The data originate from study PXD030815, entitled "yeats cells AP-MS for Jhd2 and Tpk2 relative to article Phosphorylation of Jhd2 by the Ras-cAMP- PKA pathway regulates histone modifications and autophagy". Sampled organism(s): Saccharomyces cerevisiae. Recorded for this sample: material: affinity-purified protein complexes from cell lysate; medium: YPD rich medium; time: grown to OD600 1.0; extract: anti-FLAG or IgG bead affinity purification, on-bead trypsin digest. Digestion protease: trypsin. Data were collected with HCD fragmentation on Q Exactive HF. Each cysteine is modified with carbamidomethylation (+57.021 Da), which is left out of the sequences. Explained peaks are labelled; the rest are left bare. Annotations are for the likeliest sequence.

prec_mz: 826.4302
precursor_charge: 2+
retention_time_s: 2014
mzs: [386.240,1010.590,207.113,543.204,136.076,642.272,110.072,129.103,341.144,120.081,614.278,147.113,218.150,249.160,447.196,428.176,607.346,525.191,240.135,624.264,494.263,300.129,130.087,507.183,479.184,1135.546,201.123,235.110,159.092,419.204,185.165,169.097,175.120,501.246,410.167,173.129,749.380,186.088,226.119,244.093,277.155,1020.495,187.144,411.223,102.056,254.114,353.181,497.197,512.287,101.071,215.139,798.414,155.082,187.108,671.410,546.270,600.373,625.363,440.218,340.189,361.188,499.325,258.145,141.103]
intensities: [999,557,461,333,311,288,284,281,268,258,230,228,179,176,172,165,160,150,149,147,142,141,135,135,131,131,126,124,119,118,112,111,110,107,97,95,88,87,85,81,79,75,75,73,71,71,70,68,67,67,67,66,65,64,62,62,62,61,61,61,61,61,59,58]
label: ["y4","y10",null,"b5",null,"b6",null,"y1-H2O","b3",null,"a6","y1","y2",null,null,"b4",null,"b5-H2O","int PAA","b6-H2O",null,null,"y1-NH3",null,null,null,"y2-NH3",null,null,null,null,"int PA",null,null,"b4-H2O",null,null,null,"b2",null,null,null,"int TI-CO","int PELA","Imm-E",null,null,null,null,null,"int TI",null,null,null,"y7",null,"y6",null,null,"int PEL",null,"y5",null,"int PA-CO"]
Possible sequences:
* KN[Ammonia-loss]DSDVPELATIPAAK	0.55
Neutral mass: 1650.846 Da